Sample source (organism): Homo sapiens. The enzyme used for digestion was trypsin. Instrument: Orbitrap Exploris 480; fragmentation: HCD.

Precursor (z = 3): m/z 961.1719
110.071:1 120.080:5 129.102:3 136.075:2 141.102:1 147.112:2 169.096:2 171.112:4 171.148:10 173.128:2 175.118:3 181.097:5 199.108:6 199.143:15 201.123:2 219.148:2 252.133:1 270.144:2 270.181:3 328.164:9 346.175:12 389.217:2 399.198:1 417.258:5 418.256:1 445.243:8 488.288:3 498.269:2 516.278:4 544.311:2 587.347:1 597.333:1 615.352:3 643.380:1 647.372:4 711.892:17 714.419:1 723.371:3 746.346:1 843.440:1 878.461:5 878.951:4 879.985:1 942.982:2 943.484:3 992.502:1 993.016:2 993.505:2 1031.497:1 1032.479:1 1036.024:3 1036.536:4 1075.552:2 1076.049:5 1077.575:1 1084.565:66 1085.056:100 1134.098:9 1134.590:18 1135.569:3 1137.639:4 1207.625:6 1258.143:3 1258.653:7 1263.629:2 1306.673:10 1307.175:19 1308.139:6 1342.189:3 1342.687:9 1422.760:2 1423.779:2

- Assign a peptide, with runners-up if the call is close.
  VVAPTFVPSVEAFDERPGPIQIASQAR
Est. probability: 99%

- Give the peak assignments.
  175.12 → y_1
1137.64 → y_11
647.37 → y_12^2
1422.76 → y_13
711.89 → y_13^2
878.46 → y_16^2
942.98 → y_17^2
992.50 → y_18^2
1036.02 → y_19^2
1084.57 → y_20^2
1134.10 → y_21^2
1207.63 → y_22^2
1258.14 → y_23^2
1306.67 → y_24^2
1342.19 → y_25^2
199.14 → b_2
270.18 → b_3
615.35 → b_6
714.42 → b_7
1075.55 → y_20-H2O^2
1076.05 → y_20-NH3^2
597.33 → b_6-H2O
171.15 → a_2
141.10 → internal AP-CO
169.10 → internal AP
171.11 → internal VA
181.10 → internal PT-H2O
199.11 → internal PT
252.13 → internal PGP
270.14 → internal APT
328.16 → internal PTF-H2O
346.18 → internal PTF
445.24 → internal PTFV
120.08 → immonium F
943.48 → y_17^2 13C
1134.59 → y_21^2 13C
1258.65 → y_23^2 13C
1307.18 → y_24^2 13C
1342.69 → y_25^2 13C

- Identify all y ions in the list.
  y1, y11, y12, y13, y16, y17, y18, y19, y20, y21, y22, y23, y24 and y25.